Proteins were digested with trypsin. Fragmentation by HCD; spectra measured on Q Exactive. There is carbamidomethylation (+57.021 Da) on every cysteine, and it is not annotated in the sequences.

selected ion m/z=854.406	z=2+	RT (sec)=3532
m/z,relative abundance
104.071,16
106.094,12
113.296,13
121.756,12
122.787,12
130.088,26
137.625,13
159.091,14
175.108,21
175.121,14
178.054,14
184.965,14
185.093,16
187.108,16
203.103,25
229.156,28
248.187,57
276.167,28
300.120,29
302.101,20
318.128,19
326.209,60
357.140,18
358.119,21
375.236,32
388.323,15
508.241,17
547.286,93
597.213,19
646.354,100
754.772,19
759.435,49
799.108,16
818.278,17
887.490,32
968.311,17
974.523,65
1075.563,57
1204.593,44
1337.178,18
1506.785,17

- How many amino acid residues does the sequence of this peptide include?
  The peptide is 16 residues long.

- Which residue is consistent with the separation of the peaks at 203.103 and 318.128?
  Gap: 115.025 | Match: aspartate (D) | Residue mass: 115.027

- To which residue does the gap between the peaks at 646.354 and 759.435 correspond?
  Subtraction gives 113.081, which matches the residue mass of leucine or isoleucine (L/I) (113.084).

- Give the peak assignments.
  {"y1 +R": 175.12, "y2 +T": 276.17, "y3 +V": 375.24, "y5 +GD": 547.29, "y6 +V": 646.35, "y7 +I": 759.44, "y8 +Q": 887.49, "y9 +S": 974.52, "y10 +T": 1075.56, "b2 +TT": 203.10, "b3 +D": 318.13, "b2-H2O": 185.09, "b3-H2O": 300.12, "b4-H2O": 357.14, "a2": 175.11, "internal DGE": 302.10}

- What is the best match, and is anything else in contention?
  TTDGEETSQIVGDVTR, 99%

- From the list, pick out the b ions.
  b2 and b3.

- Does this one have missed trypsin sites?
  There are none.